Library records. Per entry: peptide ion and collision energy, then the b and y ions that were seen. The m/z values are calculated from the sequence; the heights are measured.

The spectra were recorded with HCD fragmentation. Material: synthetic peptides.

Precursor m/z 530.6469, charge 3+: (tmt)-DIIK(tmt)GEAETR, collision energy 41
175.119 490 y1
276.167 999 y2
345.197 440 b1
405.209 20 y3
458.281 250 b2
464.815 140 b4++
476.246 190 y4
493.326 130 b5++
510.288 60 y7++
557.847 579 b6++
566.830 70 y8++
571.365 170 b3
593.366 250 b7++
605.289 30 y5
623.372 240 y9++
657.887 370 b8++
662.310 170 y6
1019.568 30 y7
1132.652 20 y8

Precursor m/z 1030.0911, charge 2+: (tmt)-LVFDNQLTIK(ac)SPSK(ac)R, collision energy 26
175.119 270 y1
343.254 709 b1
442.323 729 b2
529.309 320 y4
589.391 270 b3
616.341 430 y5
704.418 999 b4
786.447 370 y6
818.461 80 b5
899.531 120 y7
946.520 180 b6
1000.579 270 y8
1059.604 180 b7
1113.663 110 y9
1160.651 110 b8
1241.721 90 y10
1273.735 80 b9
1355.764 240 y11
1443.841 80 b10
1470.791 50 y12
1617.859 70 y13

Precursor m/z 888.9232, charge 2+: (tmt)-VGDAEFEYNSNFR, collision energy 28
175.119 170 y1
322.187 40 y2
329.239 360 b1
386.260 60 b2
501.287 999 b3
523.262 50 y4
572.324 110 b4
637.305 50 y5
701.367 240 b5
800.369 240 y6
848.435 140 b6
929.411 50 y7
977.478 330 b7
1076.480 190 y8
1140.541 70 b8
1205.522 50 y9
1254.584 50 b9
1276.559 470 y10
1448.608 160 y12
1455.659 30 b11

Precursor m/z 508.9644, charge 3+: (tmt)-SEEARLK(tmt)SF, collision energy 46
166.086 170 y1
253.118 70 y2
317.202 260 b1
401.716 130 b5++
446.245 779 b2
475.803 210 y6++
540.324 50 y7++
575.287 999 b3
604.845 40 y8++
610.376 390 y3
646.325 340 b4
723.460 260 y4
915.510 160 b6

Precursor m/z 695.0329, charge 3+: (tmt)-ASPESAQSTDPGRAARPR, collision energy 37
175.119 50 y1
272.172 50 y2
301.207 70 b1
363.728 20 y6++
388.239 100 b2
440.765 999 y8++
570.347 20 y5
592.318 20 y11++
614.335 70 b4
701.367 50 b5
735.382 20 y14++
757.376 10 b13++
772.404 60 b6
848.430 30 y16++
880.522 70 y8
891.946 20 y17++
900.462 30 b7
954.990 30 b17++
987.494 20 b8
1088.542 10 b9
1203.569 470 b10

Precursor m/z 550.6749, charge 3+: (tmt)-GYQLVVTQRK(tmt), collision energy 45
287.192 180 b1
376.276 430 y1
450.255 310 b2
578.314 999 b3
600.885 60 y8++
691.398 719 b4
761.483 80 y4
790.466 300 b5
860.552 110 y5
889.534 70 b6
959.620 80 y6
1072.704 90 y7
1118.641 30 b8